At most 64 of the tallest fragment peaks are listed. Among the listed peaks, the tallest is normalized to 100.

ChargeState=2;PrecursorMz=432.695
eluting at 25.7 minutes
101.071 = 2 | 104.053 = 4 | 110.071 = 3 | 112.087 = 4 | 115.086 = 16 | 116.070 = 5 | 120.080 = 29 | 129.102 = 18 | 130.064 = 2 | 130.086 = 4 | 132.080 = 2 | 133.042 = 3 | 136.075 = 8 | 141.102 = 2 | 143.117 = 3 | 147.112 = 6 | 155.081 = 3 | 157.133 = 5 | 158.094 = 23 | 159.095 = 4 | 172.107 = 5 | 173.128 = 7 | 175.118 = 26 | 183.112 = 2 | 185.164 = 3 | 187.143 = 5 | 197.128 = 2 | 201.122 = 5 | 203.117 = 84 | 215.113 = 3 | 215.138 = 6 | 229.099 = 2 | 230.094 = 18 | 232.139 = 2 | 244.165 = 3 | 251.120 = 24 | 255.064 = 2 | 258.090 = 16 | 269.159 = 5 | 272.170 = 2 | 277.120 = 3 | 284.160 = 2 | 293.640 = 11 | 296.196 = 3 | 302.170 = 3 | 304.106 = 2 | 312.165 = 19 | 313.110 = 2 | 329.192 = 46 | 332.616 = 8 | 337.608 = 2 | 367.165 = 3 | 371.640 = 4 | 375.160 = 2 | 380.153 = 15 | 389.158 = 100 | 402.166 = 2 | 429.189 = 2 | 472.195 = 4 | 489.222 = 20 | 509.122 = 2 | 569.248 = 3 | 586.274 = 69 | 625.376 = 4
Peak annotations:
104.053  imm(M)
112.087  imm(R-NH3)
120.080  imm(F)
133.042  imm(C(cam))
155.081  PG internal
158.094  y1-NH3
175.118  y1
215.113  y2-NH3
229.099  MP internal
230.094  PC[Carbamidomethyl]-CO internal
232.139  y2
251.120  a2
258.090  PC[Carbamidomethyl] internal
293.640  y5++
312.165  y3-NH3
329.192  y3
472.195  y4-NH3
489.222  y4
569.248  y5-NH3
586.274  y5
What it could be:
#1 FMPC[Carbamidomethyl]PGR (confident)
Molecular formula: C37H57N11O9S2
Protein match: Hemopexin (HPX, P02790)
Position in protein: 228-234
Species: Homo sapiens
Order taken from the database: F1-M2

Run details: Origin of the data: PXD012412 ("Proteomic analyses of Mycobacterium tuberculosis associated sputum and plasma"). Organisms in this study: Mycobacterium tuberculosis and Homo sapiens. Sample conditions: extract: FASP tryptic digest. Peptides were generated by digestion with trypsin. MS2 spectra: HCD, acquired on Q Exactive.